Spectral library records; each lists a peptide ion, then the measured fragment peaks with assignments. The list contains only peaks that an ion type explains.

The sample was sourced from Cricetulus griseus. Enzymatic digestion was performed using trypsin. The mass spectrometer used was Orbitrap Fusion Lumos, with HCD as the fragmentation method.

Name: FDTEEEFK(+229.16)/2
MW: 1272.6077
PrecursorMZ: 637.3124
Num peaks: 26
120.08 59 immonium F
199.07 9 DT-H2O internal
203.10 22 TE-CO internal
213.09 11 TE-H2O internal
217.08 9 DT internal
230.17 43 tag ion
231.10 28 TE internal
235.11 28 a(2)
241.08 13 EE-H2O internal
259.09 13 EE internal
263.10 55 b(2)
342.13 5 TEE-H2O internal
346.14 18 b(3)-H2O
360.14 7 TEE internal
364.15 11 b(3)
376.28 82 y(1)
475.18 4 b(4)-H2O
523.34 100 y(2)
634.38 16 y(3)-H2O
652.39 67 y(3)
763.42 20 y(4)-H2O
781.43 67 y(4)
892.46 12 y(5)-H2O
910.47 21 y(5)
1011.52 14 y(6)
1126.54 5 y(7)
Confidence: very high, 99%